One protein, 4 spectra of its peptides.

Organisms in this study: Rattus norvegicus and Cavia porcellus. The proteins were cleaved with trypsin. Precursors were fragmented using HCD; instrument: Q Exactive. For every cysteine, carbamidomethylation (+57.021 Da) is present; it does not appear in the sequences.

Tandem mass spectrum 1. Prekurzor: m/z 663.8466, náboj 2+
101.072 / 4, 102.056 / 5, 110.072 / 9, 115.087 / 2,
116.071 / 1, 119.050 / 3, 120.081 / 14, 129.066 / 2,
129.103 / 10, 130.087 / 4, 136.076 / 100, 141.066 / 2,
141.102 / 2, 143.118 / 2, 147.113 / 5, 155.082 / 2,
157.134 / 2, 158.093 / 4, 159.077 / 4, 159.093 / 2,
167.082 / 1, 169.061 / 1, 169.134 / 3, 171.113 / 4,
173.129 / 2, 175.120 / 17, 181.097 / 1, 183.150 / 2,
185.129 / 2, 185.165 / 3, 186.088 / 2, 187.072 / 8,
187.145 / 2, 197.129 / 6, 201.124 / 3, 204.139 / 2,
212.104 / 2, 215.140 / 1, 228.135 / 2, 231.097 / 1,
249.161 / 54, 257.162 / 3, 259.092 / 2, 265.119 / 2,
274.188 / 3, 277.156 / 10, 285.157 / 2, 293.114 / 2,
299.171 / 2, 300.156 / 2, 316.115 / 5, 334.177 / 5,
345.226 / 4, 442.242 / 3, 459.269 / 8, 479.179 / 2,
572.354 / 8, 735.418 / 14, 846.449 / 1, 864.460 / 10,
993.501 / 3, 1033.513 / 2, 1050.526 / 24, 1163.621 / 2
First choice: YLGEEYINAVR - confident, 99%
Assignments: 102.06 = immonium E; 136.08 = immonium Y; 143.12 = internal-LG-CO; 158.09 = y1-NH3; 159.08 = internal-GE-CO; 169.06 = internal-GE-H2O; 171.11 = internal-LG; 175.12 = y1; 186.09 = internal-NA; 187.07 = internal-GE; 228.14 = internal-IN; 231.10 = internal-EE-CO; 249.16 = a2; 257.16 = y2-NH3; 259.09 = internal-EE; 265.12 = internal-EY-CO; 274.19 = y2; 277.16 = b2; 285.16 = internal-NAV; 293.11 = internal-EY; 299.17 = internal-INA; 300.16 = internal-LGE; 316.12 = internal-GEE; 334.18 = b3; 345.23 = y3; 442.24 = y4-NH3; 459.27 = y4; 479.18 = internal-GEEY; 572.35 = y5; 735.42 = y6; 846.45 = y7-H2O; 864.46 = y7; 993.50 = y8; 1050.53 = y9

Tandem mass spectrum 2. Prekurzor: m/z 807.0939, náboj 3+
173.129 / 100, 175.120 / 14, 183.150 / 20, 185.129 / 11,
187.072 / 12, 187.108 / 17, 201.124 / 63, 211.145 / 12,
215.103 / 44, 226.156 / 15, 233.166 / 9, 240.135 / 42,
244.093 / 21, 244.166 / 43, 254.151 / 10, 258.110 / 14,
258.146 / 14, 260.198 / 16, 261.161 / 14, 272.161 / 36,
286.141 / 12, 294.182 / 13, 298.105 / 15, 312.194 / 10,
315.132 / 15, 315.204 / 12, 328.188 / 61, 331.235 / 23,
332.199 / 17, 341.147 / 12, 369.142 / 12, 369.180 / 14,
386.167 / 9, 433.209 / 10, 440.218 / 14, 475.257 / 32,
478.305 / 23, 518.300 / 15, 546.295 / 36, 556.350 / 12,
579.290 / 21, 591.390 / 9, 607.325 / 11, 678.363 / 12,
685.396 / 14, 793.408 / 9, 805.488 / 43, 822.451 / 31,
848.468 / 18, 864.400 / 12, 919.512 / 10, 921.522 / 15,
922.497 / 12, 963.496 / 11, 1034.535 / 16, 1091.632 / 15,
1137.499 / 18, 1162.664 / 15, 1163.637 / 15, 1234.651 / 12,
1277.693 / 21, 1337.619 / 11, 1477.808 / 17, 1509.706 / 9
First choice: SIAANEADAVTVDAGLVHEAGLAPK - confident, 99%
Assignments: 173.13 = a2; 201.12 = b2; 226.16 = y2-H2O; 244.09 = internal-DAG; 244.17 = y2; 254.15 = b3-H2O; 258.11 = internal-ADA; 272.16 = b3; 286.14 = internal-DAV; 315.13 = internal-ANE; 315.20 = y3; 386.17 = internal-AANE; 440.22 = b5-NH3; 556.35 = y6; 685.40 = y7; 822.45 = y8; 921.52 = y9; 1091.63 = y11; 1162.66 = y12; 1277.69 = y13; 1477.81 = y15

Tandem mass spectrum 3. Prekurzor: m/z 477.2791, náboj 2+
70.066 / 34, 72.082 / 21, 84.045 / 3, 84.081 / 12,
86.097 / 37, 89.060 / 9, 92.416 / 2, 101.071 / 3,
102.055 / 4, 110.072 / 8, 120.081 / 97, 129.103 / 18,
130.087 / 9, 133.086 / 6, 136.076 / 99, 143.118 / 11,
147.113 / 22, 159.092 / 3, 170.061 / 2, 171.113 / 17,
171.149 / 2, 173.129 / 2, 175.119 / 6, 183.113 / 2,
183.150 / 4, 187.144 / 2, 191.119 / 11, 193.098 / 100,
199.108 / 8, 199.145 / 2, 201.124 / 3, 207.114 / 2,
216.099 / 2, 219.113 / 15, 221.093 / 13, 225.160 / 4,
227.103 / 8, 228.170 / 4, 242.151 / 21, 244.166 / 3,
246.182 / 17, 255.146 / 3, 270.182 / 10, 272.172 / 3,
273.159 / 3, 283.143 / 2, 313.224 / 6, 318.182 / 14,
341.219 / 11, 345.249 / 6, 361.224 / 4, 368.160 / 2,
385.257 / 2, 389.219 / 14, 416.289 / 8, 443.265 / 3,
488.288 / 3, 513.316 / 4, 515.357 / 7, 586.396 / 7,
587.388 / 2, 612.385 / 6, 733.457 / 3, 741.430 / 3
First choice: GYFAVAVVK - confident, 99%
Assignments: 72.08 = immonium V; 84.08 = immonium K-NH3; 120.08 = immonium F; 129.10 = y1-H2O; 130.09 = y1-NH3; 136.08 = immonium Y; 143.12 = internal-AV-CO; 147.11 = y1; 171.11 = internal-AV; 171.15 = internal-VV-CO; 191.12 = internal-FA-CO; 193.10 = a2; 199.15 = internal-VV; 219.11 = internal-FA; 221.09 = b2; 228.17 = y2-H2O; 242.15 = internal-AVA; 246.18 = y2; 270.18 = internal-VAV; 318.18 = internal-FAV; 341.22 = internal-AVAV; 345.25 = y3; 368.16 = b3; 389.22 = internal-FAVA; 416.29 = y4; 515.36 = y5; 586.40 = y6; 733.46 = y7

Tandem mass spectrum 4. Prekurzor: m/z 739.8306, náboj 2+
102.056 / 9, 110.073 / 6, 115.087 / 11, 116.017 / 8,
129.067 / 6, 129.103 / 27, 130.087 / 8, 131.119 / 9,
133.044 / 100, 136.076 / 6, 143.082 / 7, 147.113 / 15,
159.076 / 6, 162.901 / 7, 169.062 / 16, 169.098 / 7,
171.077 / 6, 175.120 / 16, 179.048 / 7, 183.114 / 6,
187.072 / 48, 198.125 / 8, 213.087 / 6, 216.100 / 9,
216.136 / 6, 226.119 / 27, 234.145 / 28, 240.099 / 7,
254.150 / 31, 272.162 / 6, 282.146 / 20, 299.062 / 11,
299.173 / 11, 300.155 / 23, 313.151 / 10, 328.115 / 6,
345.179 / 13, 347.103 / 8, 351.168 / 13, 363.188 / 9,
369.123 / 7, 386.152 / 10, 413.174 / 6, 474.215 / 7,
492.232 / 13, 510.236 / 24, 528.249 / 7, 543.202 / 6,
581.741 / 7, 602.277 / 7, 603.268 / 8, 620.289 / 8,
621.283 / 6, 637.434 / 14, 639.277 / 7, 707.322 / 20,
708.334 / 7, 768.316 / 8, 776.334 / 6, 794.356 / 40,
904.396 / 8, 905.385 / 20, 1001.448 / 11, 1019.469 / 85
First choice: EGICPQSSQEESK - confident, 99%
Assignments: 102.06 = a1; 129.10 = y1-H2O; 130.09 = y1-NH3; 133.04 = immonium C(cam); 147.11 = y1; 159.08 = a2; 169.06 = b2-H2O; 187.07 = b2; 198.13 = internal-PQ-CO; 216.10 = internal-QS; 216.14 = y2-H2O; 226.12 = internal-PQ; 234.15 = y2; 272.16 = a3; 282.15 = b3-H2O; 300.16 = b3; 313.15 = internal-PQS; 345.18 = y3-H2O; 363.19 = y3; 386.15 = internal-CPQ; 474.22 = y4-H2O; 492.23 = y4; 510.24 = y9++; 581.74 = y10-NH3++; 602.28 = y5-H2O; 603.27 = y5-NH3; 620.29 = y5; 707.32 = y6; 776.33 = y7-H2O; 794.36 = y7; 904.40 = y8-H2O; 905.39 = y8-NH3; 1001.45 = y9-H2O; 1019.47 = y9

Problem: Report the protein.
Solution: Transferrin-like domain-containing protein (Tf, H0UWJ0, Cavia porcellus).

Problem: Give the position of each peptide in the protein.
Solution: SIAANEADAVTVDAGLVHEAGLAPK (70-94), EGICPQSSQEESK (347-359), GYFAVAVVK (444-452), YLGEEYINAVR (667-677).

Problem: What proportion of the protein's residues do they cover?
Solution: The peptides cover 58 of the 696 residues, i.e. 8%.